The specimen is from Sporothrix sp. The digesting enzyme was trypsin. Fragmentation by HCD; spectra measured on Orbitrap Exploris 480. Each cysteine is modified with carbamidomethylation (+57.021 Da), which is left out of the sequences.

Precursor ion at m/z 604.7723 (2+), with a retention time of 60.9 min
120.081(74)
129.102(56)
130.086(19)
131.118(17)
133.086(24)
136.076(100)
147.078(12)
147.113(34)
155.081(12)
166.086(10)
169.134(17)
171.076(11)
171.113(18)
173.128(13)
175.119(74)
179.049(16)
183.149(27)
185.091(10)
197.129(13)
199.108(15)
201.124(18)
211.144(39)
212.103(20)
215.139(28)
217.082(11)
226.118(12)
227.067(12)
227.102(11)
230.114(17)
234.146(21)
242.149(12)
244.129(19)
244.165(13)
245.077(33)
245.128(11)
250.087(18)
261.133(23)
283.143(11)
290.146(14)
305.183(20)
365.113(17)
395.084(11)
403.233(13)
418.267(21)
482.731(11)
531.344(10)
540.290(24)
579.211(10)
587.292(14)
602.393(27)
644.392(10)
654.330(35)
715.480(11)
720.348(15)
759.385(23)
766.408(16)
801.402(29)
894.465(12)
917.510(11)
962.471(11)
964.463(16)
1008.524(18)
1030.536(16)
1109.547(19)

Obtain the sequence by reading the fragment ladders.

Precursor m/z 604.7723, charge 2+, neutral mass 1207.530 Da.

Reading the y ions from the C-terminus, with water plus a proton (19.018) as the start:
y1 175.119: +156.101 = R
y2 290.146: +115.027 = D
y3 403.233: +113.087 = L/I
y4 540.290: +137.057 = H
y5 654.330: +114.040 = N
y6 801.402: +147.072 = F
y7 964.463: +163.061 = Y
Last y ion to whole peptide (MH+): 244.07 = a gap that fits D + E, or M(+15.99) + P (order open)

That gives <gap 244.07>YFNHLDR; these steps do not settle the rest. Mass does not tell L from I, so L stands for either.

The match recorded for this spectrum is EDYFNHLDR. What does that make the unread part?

- ED: calculated 244.070, observed 244.07
The peptide's calculated mass is 1207.526 Da.

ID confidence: firm, 99%
Matched peaks:
175.119,y1
290.146,y2
403.233,y3
540.290,y4
654.330,y5
801.402,y6
964.463,y7
482.731,y7 2+
245.077,b2
227.067,b2-H2O
217.082,a2
120.081,imm F
136.076,imm Y